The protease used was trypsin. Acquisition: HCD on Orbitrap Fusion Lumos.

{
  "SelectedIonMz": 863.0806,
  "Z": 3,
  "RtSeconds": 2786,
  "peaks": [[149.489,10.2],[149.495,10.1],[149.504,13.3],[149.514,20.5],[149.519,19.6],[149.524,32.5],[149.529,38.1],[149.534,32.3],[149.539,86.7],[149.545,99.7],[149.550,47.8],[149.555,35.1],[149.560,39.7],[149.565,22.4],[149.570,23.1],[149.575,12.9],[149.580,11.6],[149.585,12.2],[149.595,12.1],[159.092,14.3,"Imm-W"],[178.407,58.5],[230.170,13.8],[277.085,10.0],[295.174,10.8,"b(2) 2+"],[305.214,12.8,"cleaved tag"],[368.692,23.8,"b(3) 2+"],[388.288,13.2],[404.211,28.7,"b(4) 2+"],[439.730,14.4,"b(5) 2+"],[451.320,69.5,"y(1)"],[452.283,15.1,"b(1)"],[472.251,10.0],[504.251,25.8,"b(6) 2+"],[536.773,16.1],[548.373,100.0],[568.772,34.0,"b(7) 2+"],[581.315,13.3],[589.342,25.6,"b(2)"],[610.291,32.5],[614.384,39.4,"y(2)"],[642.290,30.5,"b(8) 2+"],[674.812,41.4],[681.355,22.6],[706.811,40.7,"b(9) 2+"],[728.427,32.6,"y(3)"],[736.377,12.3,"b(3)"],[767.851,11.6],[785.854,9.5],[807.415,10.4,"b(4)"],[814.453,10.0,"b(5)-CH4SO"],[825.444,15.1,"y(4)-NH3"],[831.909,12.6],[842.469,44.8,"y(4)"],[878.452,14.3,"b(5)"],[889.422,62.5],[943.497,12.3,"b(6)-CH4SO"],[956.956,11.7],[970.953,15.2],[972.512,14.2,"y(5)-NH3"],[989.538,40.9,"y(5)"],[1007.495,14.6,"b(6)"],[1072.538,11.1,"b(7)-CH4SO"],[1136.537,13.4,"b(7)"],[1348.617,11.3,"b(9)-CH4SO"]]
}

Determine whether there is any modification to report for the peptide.
Yes: a TMTpro tag on the N-terminus, oxidation on M3, oxidation on M8 and a TMTpro tag on K15.

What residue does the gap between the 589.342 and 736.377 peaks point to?
Taking the difference yields 147.035, in agreement with methionine (M) with oxidation, residue mass 147.035.

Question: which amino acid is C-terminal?
The residue is lysine (K).

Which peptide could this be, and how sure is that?
1) (tmtpro)-FHM(ox)AAEEM(ox)EWFNNYK(tmtpro) - 0.99